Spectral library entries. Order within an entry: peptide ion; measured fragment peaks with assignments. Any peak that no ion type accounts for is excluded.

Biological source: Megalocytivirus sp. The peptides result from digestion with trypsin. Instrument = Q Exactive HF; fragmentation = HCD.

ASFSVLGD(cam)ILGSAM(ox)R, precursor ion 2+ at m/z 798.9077
120.081 536 immonium F
159.077 111 b2+
175.119 140 y1+
187.108 63 internal SV
217.097 68 internal SF-H2O
235.107 99 internal SF
288.134 236 b3-H2O+
343.160 108 internal LGD(cam)
375.165 420 b4-H2O+
393.177 144 b4+
416.225 67 y4-CH4SO+
473.246 277 y5-CH4SO+
474.238 164 b5-H2O+
480.221 97 y4+
492.243 59 b5+
537.245 381 y5+
586.330 199 y6-CH4SO+
650.331 248 y6+
699.416 108 y7-CH4SO+
763.415 98 y7+
871.465 203 y8-CH4SO+
928.485 999 y9-CH4SO+
935.466 119 y8+
992.482 618 y9+
1041.569 796 y10-CH4SO+
1105.565 416 y10+
1140.640 114 y11-CH4SO+
1204.640 58 b12+
1227.669 122 y12-CH4SO+
Match confidence: probable